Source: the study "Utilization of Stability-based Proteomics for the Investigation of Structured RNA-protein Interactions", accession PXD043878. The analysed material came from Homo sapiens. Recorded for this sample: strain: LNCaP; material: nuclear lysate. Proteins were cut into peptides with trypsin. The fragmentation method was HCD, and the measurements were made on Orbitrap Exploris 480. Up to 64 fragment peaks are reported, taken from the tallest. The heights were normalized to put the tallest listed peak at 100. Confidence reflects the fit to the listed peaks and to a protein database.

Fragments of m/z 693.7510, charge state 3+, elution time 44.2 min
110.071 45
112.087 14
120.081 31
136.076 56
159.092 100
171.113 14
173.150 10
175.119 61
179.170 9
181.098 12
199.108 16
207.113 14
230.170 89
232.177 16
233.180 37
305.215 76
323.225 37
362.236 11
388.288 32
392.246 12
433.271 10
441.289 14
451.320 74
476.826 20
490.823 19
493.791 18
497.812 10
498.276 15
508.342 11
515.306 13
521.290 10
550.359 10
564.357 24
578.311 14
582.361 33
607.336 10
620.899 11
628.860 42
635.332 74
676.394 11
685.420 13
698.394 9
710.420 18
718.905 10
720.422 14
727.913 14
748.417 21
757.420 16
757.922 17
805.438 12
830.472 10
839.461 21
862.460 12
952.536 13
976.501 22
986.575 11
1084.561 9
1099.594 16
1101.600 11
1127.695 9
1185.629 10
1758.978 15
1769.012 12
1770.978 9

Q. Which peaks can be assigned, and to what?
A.
F immonium 120.081
tag ion 305.215
b1 362.236
b3^2+ 441.289
y1 451.320
b4^2+ 490.823
b5^2+ 564.357
y2 582.361
b6^2+ 620.899
b7^2+ 685.420
y3 710.420
y4 839.461

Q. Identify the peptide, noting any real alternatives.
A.
1. (+304.21)-GK(+304.21)SVFLEQMK(+304.21) (0.99)

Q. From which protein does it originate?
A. eIF5-mimic protein 2 (BZW1, Q7L1Q6), residues 389 to 398.